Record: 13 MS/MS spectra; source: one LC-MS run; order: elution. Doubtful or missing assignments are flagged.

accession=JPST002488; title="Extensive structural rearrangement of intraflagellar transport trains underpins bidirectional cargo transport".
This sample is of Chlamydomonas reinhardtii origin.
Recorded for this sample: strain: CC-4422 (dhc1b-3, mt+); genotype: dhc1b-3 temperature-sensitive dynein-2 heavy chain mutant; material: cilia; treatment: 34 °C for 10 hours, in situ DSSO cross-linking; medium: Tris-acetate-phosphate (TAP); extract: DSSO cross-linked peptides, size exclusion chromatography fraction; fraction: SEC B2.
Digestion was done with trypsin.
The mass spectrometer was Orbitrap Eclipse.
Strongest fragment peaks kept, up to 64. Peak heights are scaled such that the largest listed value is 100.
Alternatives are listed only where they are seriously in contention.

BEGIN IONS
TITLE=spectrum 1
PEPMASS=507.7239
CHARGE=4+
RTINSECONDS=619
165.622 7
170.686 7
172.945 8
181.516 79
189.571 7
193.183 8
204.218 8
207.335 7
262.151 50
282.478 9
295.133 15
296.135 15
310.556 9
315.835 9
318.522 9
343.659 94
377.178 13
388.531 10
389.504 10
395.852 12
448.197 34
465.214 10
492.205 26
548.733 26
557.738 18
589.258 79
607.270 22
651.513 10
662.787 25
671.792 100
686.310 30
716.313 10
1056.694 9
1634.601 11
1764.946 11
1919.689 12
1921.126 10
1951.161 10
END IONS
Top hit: ASHEHKDHGDVEPPDDSR, probability 0.90
What each peak is:
- 262.151: y2
- 295.133: y5++
- 296.135: b3
- 343.659: y6++
- 377.178: y3
- 448.197: b12+++
- 492.205: y4
- 548.733: b10-H2O++
- 557.738: b10++
- 589.258: y5
- 607.270: b11++
- 662.787: b12-H2O++
- 671.792: b12++
- 686.310: y6

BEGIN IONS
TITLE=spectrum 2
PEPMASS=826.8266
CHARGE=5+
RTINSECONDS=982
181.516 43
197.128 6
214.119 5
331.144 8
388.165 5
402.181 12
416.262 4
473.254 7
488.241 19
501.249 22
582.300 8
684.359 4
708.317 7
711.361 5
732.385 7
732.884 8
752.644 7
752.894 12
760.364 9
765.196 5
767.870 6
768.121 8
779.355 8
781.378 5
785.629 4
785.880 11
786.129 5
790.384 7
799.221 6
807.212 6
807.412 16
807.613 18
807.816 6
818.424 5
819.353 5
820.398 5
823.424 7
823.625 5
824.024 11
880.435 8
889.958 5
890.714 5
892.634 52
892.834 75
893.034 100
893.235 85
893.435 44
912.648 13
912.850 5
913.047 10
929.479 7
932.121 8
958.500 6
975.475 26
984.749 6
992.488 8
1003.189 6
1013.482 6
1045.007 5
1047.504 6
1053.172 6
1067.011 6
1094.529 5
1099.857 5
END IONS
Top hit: VPDYVHQANVPQTHFERPLQPAAAPPSKLEHQDSLGR, probability 0.60
What each peak is:
- 197.128: b2
- 732.385: y13++
- 732.884: y13++ iso1
- 823.424: precursor-NH3^5
- 823.625: precursor-NH3^5 iso1
- 1003.189: y27+++

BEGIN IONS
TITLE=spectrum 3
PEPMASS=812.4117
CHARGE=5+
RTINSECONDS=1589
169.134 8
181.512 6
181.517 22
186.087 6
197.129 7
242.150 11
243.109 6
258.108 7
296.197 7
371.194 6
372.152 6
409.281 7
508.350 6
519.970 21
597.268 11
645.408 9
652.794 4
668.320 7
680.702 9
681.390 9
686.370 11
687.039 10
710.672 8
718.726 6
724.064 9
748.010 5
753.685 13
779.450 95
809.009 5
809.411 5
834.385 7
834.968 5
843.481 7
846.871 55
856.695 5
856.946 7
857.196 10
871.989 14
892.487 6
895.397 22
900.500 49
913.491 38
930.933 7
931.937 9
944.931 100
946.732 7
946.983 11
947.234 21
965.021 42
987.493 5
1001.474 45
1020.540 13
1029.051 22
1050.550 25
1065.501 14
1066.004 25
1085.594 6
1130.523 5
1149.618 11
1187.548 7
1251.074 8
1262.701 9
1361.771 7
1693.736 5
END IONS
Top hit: TTDAPHGEGPWRGSQDPVLQEGGQPVVLVHPLAMATGPR, probability 0.90
What each peak is:
- 169.134: int. PV-CO
- 186.087: int. GQ
- 197.129: int. PV
- 242.150: int. LQ
- 243.109: int. GGQ
- 258.108: int. QE
- 296.197: int. PVV
- 371.194: int. LQE
- 372.152: int. QEGG
- 409.281: int. PVVL
- 508.350: int. PVVLV
- 519.970: y15+++
- 597.268: b17+++
- 645.408: int. PVVLVH
- 681.390: y13++
- 686.370: y20+++
- 710.672: b20+++
- 724.064: y21+++
- 753.685: b21+++
- 779.450: y15++
- 809.009: precursor-NH3^5
- 834.385: b24+++
- 834.968: y16-NH3++
- 843.481: y16++
- 846.871: b16++
- 871.989: y17++
- 895.397: b17++
- 900.500: y18++
- 913.491: y9
- 944.931: b18++
- 965.021: y19++
- 1001.474: b19++
- 1020.540: y20-NH3++
- 1029.051: y20++
- 1050.550: y10
- 1065.501: b20++
- 1066.004: b20++ iso1
- 1085.594: y21++
- 1149.618: y11
- 1251.074: b24++
- 1262.701: y12
- 1361.771: y13

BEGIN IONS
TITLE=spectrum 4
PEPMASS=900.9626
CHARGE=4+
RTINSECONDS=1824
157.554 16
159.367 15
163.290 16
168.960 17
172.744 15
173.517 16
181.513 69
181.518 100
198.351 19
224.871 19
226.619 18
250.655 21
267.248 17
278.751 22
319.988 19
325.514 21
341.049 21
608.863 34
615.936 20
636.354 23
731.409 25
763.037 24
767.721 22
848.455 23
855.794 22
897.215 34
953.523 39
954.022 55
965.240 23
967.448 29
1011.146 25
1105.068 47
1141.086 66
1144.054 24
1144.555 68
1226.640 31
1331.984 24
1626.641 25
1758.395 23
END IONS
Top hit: LAHAEATGESLAGIADGMPLPHAPLC[Carbamidomethyl]VGVHSPTVPK, probability 0.60
What each peak is:
- 848.455: y16++
- 953.523: y18++
- 954.022: y18++ iso1
- 967.448: b10
- 1105.068: y21++

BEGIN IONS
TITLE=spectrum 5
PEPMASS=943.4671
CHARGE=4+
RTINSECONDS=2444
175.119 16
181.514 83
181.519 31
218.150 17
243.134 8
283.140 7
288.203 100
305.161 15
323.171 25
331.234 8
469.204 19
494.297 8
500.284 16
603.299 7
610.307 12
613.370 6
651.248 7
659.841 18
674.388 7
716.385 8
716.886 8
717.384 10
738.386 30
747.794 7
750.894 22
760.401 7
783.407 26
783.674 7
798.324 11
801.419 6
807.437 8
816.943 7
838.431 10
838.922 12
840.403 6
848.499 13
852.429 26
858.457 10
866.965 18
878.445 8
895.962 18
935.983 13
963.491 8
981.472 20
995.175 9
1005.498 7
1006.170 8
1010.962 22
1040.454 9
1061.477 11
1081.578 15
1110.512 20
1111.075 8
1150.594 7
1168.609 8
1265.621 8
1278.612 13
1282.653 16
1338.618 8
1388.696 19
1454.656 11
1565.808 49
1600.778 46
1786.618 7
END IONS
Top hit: IEGANTPALNQQVLSLTPANADVDDLEENPM[Oxidation]YLAK, probability 0.90
What each peak is:
- 218.150: y2
- 243.134: b2
- 331.234: y3
- 494.297: y4
- 603.299: y10-H2O++
- 674.388: y6-CH4SO
- 738.386: y6
- 852.429: y7
- 963.491: b10-H2O
- 981.472: y8
- 1010.962: y18++
- 1061.477: y19++
- 1110.512: y9
- 1338.618: y11

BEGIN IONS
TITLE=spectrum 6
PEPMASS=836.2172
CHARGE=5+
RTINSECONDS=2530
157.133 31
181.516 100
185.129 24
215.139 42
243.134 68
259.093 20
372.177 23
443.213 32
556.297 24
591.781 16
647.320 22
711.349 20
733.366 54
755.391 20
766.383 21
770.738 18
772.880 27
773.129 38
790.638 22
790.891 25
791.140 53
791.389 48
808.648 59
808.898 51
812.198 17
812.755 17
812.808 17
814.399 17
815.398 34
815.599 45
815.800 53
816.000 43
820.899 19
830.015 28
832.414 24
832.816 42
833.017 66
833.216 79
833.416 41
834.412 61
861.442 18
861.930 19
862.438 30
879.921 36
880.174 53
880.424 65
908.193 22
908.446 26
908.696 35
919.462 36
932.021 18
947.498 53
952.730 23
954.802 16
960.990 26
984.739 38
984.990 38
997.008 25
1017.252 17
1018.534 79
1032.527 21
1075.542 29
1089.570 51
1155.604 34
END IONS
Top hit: LEELDKEHGELQSSFTALSAAHQSLSAAHAALTGELGAMR, probability 0.90
What each peak is:
- 215.139: a2
- 243.134: b2
- 372.177: b3
- 647.320: b11++
- 711.349: b12++
- 733.366: y7
- 832.816: precursor-NH3^5
- 833.017: precursor-NH3^5 iso1
- 833.216: precursor-NH3^5 iso2
- 833.416: precursor-NH3^5 iso3
- 834.412: y8
- 861.442: y26+++
- 919.462: y28+++
- 947.498: y9
- 960.990: y19++
- 1018.534: y10
- 1075.542: y22++
- 1089.570: y11

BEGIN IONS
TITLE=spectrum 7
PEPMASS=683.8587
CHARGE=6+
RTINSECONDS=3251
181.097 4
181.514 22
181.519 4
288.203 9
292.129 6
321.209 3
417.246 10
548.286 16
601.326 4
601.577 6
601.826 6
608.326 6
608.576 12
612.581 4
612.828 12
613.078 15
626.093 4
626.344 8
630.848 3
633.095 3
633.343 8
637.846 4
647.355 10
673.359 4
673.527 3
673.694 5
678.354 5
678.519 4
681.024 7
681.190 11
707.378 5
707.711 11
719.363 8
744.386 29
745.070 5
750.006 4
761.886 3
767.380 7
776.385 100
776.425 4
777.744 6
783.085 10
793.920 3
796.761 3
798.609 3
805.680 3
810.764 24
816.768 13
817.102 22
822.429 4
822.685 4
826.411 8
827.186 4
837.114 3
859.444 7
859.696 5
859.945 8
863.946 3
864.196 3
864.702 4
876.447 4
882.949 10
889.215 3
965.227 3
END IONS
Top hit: YQTALHRPPDTLEELKQVLNTVNTIRGESM[Oxidation]VMELR, probability 0.90
What each peak is:
- 288.203: y2
- 292.129: b2
- 417.246: y3
- 548.286: y4
- 647.355: y5
- 681.024: precursor-NH3^6
- 681.190: precursor-NH3^6 iso1
- 707.378: b18+++
- 707.711: b18+++ iso1
- 719.363: y12++
- 744.386: y13-CH4SO++
- 745.070: b19+++
- 761.886: b13++
- 767.380: y13-H2O++
- 776.385: y13++
- 783.085: b20+++
- 816.768: b21+++
- 817.102: b21+++ iso1
- 826.411: b14++
- 876.447: y15++
- 882.949: b15++

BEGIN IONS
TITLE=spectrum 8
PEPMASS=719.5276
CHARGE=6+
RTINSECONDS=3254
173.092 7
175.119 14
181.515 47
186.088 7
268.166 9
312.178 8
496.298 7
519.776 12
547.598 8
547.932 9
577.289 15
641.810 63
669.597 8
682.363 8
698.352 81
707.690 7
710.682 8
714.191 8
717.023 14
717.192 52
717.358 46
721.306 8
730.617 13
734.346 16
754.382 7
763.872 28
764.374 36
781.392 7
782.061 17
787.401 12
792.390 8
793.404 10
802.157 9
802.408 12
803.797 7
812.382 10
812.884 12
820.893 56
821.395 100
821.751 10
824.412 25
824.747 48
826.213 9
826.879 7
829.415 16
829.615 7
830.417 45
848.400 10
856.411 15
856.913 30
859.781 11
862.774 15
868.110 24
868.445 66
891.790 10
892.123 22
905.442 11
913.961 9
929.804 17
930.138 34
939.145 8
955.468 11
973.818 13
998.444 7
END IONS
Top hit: ATLADHEQMLGGKDPLMVHTLTQLANMLEDRAEGEALHR, probability 0.90
What each peak is:
- 173.092: b2
- 175.119: y1
- 268.166: b3-H2O
- 312.178: y2
- 496.298: y4
- 519.776: y9++
- 547.598: y14+++
- 547.932: y14+++ iso1
- 577.289: y10++
- 641.810: y11++
- 682.363: y6
- 698.352: y12++
- 707.690: y38^6
- 734.346: b14++
- 763.872: y13++
- 764.374: y13++ iso1
- 787.401: b22+++
- 802.408: y21+++
- 812.382: y14-NH3++
- 812.884: y14-NH3++ iso1
- 820.893: y14++
- 821.395: y14++ iso1
- 830.417: b16-H2O++
- 856.411: y15++
- 856.913: y15++ iso1

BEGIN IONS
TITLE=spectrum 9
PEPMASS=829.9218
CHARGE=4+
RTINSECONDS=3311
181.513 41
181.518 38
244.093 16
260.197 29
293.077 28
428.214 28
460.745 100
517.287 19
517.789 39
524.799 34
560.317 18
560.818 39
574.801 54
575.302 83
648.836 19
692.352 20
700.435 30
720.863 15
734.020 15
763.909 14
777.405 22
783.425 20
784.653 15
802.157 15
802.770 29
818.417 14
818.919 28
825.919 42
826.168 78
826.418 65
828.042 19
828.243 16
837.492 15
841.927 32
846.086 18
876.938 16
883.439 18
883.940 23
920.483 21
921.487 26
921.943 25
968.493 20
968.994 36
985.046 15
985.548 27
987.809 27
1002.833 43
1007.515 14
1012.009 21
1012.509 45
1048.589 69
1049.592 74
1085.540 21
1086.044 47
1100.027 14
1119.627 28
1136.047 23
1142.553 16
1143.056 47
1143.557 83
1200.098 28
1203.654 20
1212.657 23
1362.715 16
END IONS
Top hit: [Acetyl]-AAKDLLEHIDFSGLEC[Carbamidomethyl]LNEAPNHGVANVLK, probability 0.90
What each peak is:
- 260.197: y2
- 428.214: b4
- 460.745: b8++
- 517.287: b9++
- 524.799: y10++
- 560.317: y11++
- 574.801: b10++
- 700.435: y7
- 783.425: b7
- 818.417: y15++
- 837.492: y8
- 920.483: b8
- 1048.589: y10
- 1049.592: y10 iso1
- 1119.627: y11
- 1142.553: y21++
- 1362.715: y13

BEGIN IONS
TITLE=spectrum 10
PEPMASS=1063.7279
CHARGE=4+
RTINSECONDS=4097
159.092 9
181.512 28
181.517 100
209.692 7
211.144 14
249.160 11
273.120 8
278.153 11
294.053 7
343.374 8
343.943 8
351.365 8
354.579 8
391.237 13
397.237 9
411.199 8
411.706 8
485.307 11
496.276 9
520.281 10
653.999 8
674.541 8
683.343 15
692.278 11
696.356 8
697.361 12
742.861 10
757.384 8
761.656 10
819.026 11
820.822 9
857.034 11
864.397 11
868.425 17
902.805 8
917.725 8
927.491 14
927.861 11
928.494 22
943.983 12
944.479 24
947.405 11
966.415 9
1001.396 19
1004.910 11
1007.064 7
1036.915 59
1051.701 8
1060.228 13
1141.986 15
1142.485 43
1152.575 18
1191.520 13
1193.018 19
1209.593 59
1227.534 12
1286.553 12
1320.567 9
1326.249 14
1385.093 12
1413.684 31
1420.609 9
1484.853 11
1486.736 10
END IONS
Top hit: M[Oxidation]DQM[Oxidation]QHSEGRGDTYWFAPIVADAEAGFGGNLNAYELMK, probability 0.90
What each peak is:
- 159.092: imm. W
- 278.153: y2
- 391.237: y3
- 496.276: int. PIVAD
- 520.281: y4
- 683.343: y5
- 742.861: y14++
- 761.656: b19+++
- 868.425: y7
- 927.861: b15++
- 1001.396: b16++
- 1036.915: b17++
- 1141.986: b19++
- 1152.575: y10
- 1191.520: b20++
- 1209.593: y11
- 1413.684: y13

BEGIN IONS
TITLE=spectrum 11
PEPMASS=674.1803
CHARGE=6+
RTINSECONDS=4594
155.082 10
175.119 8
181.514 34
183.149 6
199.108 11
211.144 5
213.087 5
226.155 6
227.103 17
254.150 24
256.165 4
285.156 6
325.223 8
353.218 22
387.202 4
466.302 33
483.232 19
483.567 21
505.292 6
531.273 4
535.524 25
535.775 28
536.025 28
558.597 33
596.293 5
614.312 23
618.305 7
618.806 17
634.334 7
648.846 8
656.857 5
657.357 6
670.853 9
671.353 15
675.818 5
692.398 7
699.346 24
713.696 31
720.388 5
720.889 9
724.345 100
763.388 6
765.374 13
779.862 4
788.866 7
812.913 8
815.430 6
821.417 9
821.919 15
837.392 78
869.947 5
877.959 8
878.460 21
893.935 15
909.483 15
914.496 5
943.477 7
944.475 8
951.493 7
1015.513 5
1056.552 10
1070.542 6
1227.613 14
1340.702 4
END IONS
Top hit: FLSHDVPLFNGIVSDLFPGVVLPEPDYGHLMEAMKR, probability 0.99
What each peak is:
- 155.082: int. PG
- 175.119: y1
- 183.149: int. PL-CO
- 199.108: int. PE-CO
- 211.144: int. PL
- 213.087: int. PD
- 227.103: int. PE
- 254.150: int. PGV
- 256.165: int. GVV
- 285.156: int. NGI
- 353.218: int. PGVV
- 466.302: int. PGVVL
- 483.232: y12+++
- 483.567: y12+++ iso1
- 505.292: y4
- 558.597: y14+++
- 596.293: y15+++
- 614.312: b11++
- 618.305: y10++
- 634.334: y5
- 670.853: b12++
- 671.353: a6
- 675.818: y11++
- 699.346: b6
- 713.696: y19+++
- 720.388: b13++
- 724.345: y12++
- 765.374: y6
- 779.862: y13-H2O++
- 788.866: y13++
- 821.417: b15++
- 821.919: b15++ iso1
- 837.392: y14++
- 877.959: b16++
- 878.460: y7
- 893.935: y15++
- 909.483: b8
- 943.477: y16++
- 951.493: b17++
- 1015.513: y8
- 1056.552: b9
- 1227.613: b11
- 1340.702: b12

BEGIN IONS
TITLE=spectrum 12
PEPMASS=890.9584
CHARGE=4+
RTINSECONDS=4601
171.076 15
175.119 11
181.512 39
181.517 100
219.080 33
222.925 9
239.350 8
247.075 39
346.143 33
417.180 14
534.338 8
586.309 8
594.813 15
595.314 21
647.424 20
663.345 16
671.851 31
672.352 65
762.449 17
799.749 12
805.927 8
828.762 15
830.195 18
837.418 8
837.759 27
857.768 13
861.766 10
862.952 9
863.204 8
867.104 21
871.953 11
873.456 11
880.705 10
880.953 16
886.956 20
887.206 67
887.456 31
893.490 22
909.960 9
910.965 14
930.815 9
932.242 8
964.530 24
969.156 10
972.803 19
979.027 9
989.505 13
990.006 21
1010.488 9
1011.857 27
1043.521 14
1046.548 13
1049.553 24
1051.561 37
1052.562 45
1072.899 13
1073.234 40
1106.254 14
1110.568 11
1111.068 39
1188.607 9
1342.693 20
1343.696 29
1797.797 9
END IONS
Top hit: DMVALKDLLTERLEDYALEPGHSAMDLVLFR, probability 0.90
What each peak is:
- 175.119: y1
- 219.080: a2
- 247.075: b2
- 346.143: b3
- 417.180: b4
- 534.338: y4
- 594.813: y10++
- 595.314: y10++ iso1
- 647.424: y5
- 671.851: y12++
- 762.449: y6
- 805.927: b14-NH3++
- 837.418: b22+++
- 862.952: b15-H2O++
- 871.953: b15++
- 893.490: y7
- 909.960: y16++
- 964.530: y8
- 1051.561: y9
- 1052.562: y9 iso1
- 1342.693: y12
- 1343.696: y12 iso1

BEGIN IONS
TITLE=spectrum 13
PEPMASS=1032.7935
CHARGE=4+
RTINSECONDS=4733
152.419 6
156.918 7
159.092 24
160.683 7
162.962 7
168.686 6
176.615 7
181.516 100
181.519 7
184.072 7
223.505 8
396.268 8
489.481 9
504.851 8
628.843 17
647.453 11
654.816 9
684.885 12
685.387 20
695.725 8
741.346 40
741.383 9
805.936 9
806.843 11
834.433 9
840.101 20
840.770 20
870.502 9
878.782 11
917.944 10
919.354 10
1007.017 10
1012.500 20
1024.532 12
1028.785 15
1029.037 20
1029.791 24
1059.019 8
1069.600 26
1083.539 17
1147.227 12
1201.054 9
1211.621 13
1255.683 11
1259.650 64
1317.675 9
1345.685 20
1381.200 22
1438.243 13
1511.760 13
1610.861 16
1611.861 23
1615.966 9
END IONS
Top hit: SRLDLLTAQAWLAGNPPQMVNQIVDLSIATGIPC[Carbamidomethyl]AHTR, probability 0.90
What each peak is:
- 159.092: imm. W
- 684.885: b12++
- 685.387: b12++ iso1
- 741.346: y6
- 805.936: b15++
- 840.101: y23+++
- 870.502: b8
- 1012.500: y9
- 1024.532: y19-NH3++
- 1069.600: b10
- 1083.539: y10
- 1255.683: b11
- 1511.760: y14
- 1610.861: b15
- 1611.861: b15 iso1